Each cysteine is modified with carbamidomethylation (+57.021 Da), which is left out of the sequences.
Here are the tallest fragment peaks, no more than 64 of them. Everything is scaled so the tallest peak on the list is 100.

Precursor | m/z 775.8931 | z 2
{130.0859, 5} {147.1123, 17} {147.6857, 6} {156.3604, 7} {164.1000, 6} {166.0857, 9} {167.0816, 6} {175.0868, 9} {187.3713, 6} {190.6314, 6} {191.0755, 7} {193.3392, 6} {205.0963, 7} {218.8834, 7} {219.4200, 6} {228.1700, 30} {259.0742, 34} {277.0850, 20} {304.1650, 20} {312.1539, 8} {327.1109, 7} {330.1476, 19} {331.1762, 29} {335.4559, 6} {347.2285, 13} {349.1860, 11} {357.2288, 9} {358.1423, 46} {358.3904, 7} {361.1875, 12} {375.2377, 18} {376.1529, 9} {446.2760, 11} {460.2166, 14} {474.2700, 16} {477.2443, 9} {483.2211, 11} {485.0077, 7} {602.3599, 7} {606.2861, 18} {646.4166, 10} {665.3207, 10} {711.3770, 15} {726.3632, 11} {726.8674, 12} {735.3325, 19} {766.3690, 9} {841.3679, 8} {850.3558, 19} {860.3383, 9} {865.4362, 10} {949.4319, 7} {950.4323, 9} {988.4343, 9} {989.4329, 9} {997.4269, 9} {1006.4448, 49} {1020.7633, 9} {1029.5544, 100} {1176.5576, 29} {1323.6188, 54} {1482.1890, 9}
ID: VKFGIGVDEEQW(+15.99)K, probability 90%
Modifications: oxidation on W12
Chemical formula: C71H107N17O22
Error: -3.9 ppm
Matched intensity: 43%
Bonds covered: 11 of 12
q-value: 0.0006
From protein: Hypothetical lipoprotein (Fjoh_5006, A5F9W8)
Fragment ions: 1323.6188 y(11), 1006.4448 y(8), 228.1700 b(2), 1176.5576 y(10), 331.1762 y(2)-H2O, 850.3558 y(6), 735.3325 y(5), 606.2861 y(4), 375.2377 b(3), 147.1123 y(1), 460.2166 y(3)-NH3, 726.8674 y(12) 2+ 13C, 446.2760 int KFGI, 726.3632 y(12) 2+, 349.1860 y(2), 989.4329 y(8)-H2O 13C, 357.2288 b(3)-H2O, 477.2443 y(3), 988.4343 y(8)-H2O, 602.3599 b(6), 949.4319 y(7), 130.0859 y(1)-NH3

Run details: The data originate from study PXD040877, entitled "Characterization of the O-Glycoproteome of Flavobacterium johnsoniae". The material is from Flavobacterium johnsoniae UW101. The sample: strain: UW101; extract: SDS-PAGE gel bands, trypsin digest. Digestion: trypsin. MS/MS acquired on Orbitrap Fusion Lumos.